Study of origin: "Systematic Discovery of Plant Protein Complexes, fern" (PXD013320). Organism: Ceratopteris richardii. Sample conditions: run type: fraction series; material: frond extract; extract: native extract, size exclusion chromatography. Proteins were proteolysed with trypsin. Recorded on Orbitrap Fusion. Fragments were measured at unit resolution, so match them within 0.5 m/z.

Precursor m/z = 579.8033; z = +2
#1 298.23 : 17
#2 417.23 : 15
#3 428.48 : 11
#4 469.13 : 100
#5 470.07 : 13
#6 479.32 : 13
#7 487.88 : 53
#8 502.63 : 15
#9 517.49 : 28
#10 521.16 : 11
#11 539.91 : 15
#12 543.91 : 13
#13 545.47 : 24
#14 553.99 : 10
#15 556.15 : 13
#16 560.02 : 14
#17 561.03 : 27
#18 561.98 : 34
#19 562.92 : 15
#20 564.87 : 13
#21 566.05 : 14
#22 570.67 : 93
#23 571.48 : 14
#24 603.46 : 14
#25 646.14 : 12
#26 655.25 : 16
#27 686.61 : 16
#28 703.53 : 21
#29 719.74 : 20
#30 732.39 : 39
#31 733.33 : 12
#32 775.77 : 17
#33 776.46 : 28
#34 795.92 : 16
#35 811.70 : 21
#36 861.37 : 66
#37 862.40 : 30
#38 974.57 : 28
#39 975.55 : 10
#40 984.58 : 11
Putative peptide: ALIEEDALER
Reliability: 99%
Modified residues: none; Elemental formula: C49H83N13O19; Share of listed intensity explained: 42%; Measured neutral mass: 1157.592 Da; Residues the ladder does not order: A1-L2, D6-A7, L8-E9
Annotated peaks:
#1 298.23 : 17 <b3>
#2 417.23 : 15 <y3>
#3 428.48 : 11 <?>
#4 469.13 : 100 <?>
#5 470.07 : 13 <?>
#6 479.32 : 13 <?>
#7 487.88 : 53 <y8²⁺>
#8 502.63 : 15 <?>
#9 517.49 : 28 <?>
#10 521.16 : 11 <?>
#11 539.91 : 15 <?>
#12 543.91 : 13 <?>
#13 545.47 : 24 <?>
#14 553.99 : 10 <?>
#15 556.15 : 13 <b5>
#16 560.02 : 14 <?>
#17 561.03 : 27 <?>
#18 561.98 : 34 <?>
#19 562.92 : 15 <?>
#20 564.87 : 13 <?>
#21 566.05 : 14 <?>
#22 570.67 : 93 <precursor-H2O²⁺>
#23 571.48 : 14 <?>
#24 603.46 : 14 <y5>
#25 646.14 : 12 <?>
#26 655.25 : 16 <?>
#27 686.61 : 16 <?>
#28 703.53 : 21 <?>
#29 719.74 : 20 <?>
#30 732.39 : 39 <y6>
#31 733.33 : 12 <y6 iso1>
#32 775.77 : 17 <?>
#33 776.46 : 28 <?>
#34 795.92 : 16 <?>
#35 811.70 : 21 <?>
#36 861.37 : 66 <y7>
#37 862.40 : 30 <y7 iso1>
#38 974.57 : 28 <y8>
#39 975.55 : 10 <y8 iso1>
#40 984.58 : 11 <b9>